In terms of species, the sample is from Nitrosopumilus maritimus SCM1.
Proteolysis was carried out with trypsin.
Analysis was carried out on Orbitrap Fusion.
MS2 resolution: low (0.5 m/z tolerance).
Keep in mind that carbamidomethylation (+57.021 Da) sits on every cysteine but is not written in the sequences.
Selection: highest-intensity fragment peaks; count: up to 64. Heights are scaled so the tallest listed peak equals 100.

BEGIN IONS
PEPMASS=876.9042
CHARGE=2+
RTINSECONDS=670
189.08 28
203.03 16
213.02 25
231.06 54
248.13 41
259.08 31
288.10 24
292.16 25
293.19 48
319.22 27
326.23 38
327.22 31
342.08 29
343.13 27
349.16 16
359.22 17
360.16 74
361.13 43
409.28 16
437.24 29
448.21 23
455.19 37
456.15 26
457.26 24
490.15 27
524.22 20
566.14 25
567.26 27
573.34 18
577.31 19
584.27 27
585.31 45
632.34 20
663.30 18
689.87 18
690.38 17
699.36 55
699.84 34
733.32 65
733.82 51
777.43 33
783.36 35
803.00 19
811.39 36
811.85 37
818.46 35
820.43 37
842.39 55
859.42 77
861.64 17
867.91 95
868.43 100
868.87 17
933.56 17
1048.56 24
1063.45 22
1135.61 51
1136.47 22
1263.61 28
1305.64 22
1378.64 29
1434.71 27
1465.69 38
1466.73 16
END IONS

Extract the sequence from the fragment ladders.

With m/z 876.9042 and charge 2+, the precursor has a neutral mass of 1751.794 Da.

y ladder (C-terminus first), start = water + proton (19.018):
y2 248.13: +229.11 = a gap that could be D + N, or K/Q + T
y3 319.22: +71.09 = A
y4 448.21: +128.99 = E
y5 577.31: +129.10 = E
y6 690.38: +113.07 = L/I
y7 818.46: +128.08 = K/Q
y8 933.56: +115.10 = D
y9 1048.56: +115.00 = D
y10 1135.61: +87.05 = S
y11 1263.61: +128.00 = K/Q
y12 1378.64: +115.03 = D
y13 1465.69: +87.05 = S
MH+ minus the last y ion: 287.11 = a gap that could be M + R, or T + W

The b ions, taken from the N-terminus, build up from a proton (1.007):
b2 189.08: +188.07 = a gap that could be G + M, or S + T
b3 288.10: +99.02 = V
b5 490.15: +202.05 = a gap that could be A + M, or D + S, or T + T
b(n) 820.43: +330.28 = unidentified residues
b(n) 1063.45: +243.02 = a gap that could be D + K/Q, or E + N, or G + W, or R + S
b(n) 1305.64: +242.19 = a gap that could be E + L/I, or K/Q + N
b(n) 1434.71: +129.07 = E
From the last b ion up to MH+ less water: 300.08 = a gap that could be H + Y, or N + W

Together the steps give (188.07 Da)VSD(K/Q)SDD(K/Q)LEEA(229.11 Da), with each open stretch written as its mass. Each L may be isoleucine.

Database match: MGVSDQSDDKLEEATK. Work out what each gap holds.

188.07 = MG (calculated 188.062)
229.11 = TK (calculated 229.143)
Calculated mass 1751.788 Da; observed 1751.794 Da.

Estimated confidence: secure
Assigned peaks:
| m/z | ion |
|---|---|
| 189.08 | b2 |
| 248.13 | y2 |
| 288.10 | b3 |
| 319.22 | y3 |
| 448.21 | y4 |
| 490.15 | b5 |
| 577.31 | y5 |
| 632.34 | y11++ |
| 689.87 | y12++ |
| 690.38 | y6 |
| 733.32 | y13++ |
| 783.36 | y14++ |
| 811.39 | y15++ |
| 818.46 | y7 |
| 820.43 | b8 |
| 867.91 | p-H2O++ |
| 933.56 | y8 |
| 1048.56 | y9 |
| 1063.45 | b10 |
| 1135.61 | y10 |
| 1136.47 | y10 isotope |
| 1263.61 | y11 |
| 1305.64 | b12 |
| 1378.64 | y12 |
| 1434.71 | b13 |
| 1465.69 | y13 |
| 1466.73 | y13 isotope |